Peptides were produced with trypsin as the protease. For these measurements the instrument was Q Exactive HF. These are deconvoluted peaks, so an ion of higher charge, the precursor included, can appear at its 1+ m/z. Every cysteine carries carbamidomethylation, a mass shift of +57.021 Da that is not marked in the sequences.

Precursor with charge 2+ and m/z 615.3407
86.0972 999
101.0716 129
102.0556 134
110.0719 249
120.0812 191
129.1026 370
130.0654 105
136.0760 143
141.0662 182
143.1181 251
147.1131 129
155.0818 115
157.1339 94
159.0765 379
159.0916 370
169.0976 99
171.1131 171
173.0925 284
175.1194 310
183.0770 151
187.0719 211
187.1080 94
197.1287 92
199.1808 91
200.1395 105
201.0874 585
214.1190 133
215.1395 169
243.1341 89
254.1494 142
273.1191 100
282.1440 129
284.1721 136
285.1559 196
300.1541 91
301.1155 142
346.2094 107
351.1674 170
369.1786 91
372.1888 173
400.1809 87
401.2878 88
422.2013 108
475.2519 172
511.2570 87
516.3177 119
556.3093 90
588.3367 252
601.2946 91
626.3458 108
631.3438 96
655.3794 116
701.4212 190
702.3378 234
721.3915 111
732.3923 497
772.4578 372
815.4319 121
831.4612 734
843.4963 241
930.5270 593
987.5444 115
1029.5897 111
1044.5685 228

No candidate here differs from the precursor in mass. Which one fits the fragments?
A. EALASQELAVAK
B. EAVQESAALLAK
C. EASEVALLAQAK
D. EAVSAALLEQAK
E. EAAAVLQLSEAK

D, peptide EAVSAALLEQAK.

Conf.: 0.99
What each peak is: 86.10 -> imm L/I | 930.53 -> y9 | 201.09 -> b2 | 772.46 -> y7 | 129.10 -> y1-H2O | 173.09 -> a2 | 588.34 -> y5 | 843.50 -> y8 | 701.42 -> y6 | 475.25 -> y4 | 183.08 -> b2-H2O | 102.06 -> a1 | 282.14 -> b3-H2O | 147.11 -> y1 | 101.07 -> imm Q | 1029.59 -> y10 | 346.21 -> y3 | 200.14 -> y2-H2O | 300.15 -> b3 | 369.18 -> b4-H2O | 511.26 -> b6-H2O